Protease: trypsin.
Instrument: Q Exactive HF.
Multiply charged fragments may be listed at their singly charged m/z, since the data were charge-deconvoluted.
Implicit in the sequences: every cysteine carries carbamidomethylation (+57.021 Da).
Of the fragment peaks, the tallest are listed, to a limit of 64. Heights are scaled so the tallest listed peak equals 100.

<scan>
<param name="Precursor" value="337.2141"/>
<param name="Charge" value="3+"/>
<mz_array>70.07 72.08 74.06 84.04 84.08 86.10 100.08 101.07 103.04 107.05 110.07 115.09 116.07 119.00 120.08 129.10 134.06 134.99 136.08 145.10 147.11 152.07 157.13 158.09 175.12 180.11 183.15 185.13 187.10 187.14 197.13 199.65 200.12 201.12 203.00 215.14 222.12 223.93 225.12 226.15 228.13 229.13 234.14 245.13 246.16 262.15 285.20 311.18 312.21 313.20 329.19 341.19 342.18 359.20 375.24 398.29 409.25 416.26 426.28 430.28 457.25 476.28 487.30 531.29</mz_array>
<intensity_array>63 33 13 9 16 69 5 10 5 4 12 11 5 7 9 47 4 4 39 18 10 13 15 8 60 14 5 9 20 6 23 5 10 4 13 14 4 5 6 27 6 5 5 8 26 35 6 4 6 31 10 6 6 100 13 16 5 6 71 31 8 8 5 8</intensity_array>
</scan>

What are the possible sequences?
(carb)-RILPKPSR, 0.90

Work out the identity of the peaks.
y1 175.12 | y2 262.15 | y3 359.20 | y3^2+ 180.11 | y4 487.30 | b1 200.12 | b2 313.20 | b3 426.28 | y1-NH3 158.09 | y2-NH3 245.13 | y3-H2O 341.19 | y3-NH3 342.18 | b3-NH3 409.25 | a2 285.20 | a3 398.29 | PK internal 226.15 | imm. P 70.07 | imm. K-NH3 84.08 | imm. L/I 86.10

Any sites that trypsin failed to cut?
The enzyme failed to cut after R1, giving a count of 1.

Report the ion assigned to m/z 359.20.
That's y3 at m/z 359.20, in other words the last 3 residues (PSR), charge 1+.

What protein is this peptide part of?
Small ribosomal subunit protein eS7A (RPS7A, P26786, Saccharomyces cerevisiae), residues 97 to 104 (not unique: other genes encoding it, 1).